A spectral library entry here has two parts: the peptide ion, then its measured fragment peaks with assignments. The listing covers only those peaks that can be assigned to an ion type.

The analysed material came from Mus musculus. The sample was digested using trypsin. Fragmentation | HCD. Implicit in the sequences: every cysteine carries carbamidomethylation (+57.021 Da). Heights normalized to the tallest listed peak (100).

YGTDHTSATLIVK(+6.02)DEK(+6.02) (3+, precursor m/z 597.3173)
110.072 48 H immonium
135.122 94 y1-H2O
136.076 100 Y immonium
136.106 17 y1-NH3
153.133 32 y1
185.165 48 internal IV-CO
187.144 19 internal TL-CO
213.160 15 internal IV
215.139 14 internal TL
221.092 14 b2
264.165 59 y2-H2O
282.176 46 y2
349.217 11 internal VK(+6.02)D
397.203 35 y3
462.301 11 internal IVK(+6.02)D
531.318 37 y4
630.386 67 y5
743.470 38 y6
833.342 11 b8
916.378 26 b9-H2O
934.389 23 b9
1029.462 13 b10-H2O
1047.474 17 b10
Probability correct: 99%

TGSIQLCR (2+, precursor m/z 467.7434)
131.082 26 a2
159.076 52 b2
175.119 84 y1
228.098 32 b3-H2O
246.109 33 b3
335.150 20 y2
448.233 47 y3
576.292 100 y4
689.377 32 y5
776.408 33 y6
833.431 20 y7
Probability correct: 99%

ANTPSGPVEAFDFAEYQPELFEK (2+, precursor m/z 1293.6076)
147.113 10 y1
186.087 17 b2
224.103 8 internal PSG-H2O
227.103 14 internal PE
242.114 10 internal PSG
258.145 9 y2-H2O
276.155 11 y2
287.135 14 b3
326.171 7 internal PVE
340.186 15 internal PEL
423.224 33 y3
438.234 17 internal PSGPV
510.231 11 b6-H2O
536.308 19 y4
567.277 15 internal PSGPVE
616.298 11 internal PELFE
762.403 100 y6
873.438 15 y7-NH3
890.466 8 y7
1053.525 16 y8
1150.542 13 y20++
1182.568 12 y9
1253.607 14 y10
1400.677 9 y11
1515.700 10 y12
1662.767 10 y13
1733.812 9 y14
Probability correct: 99%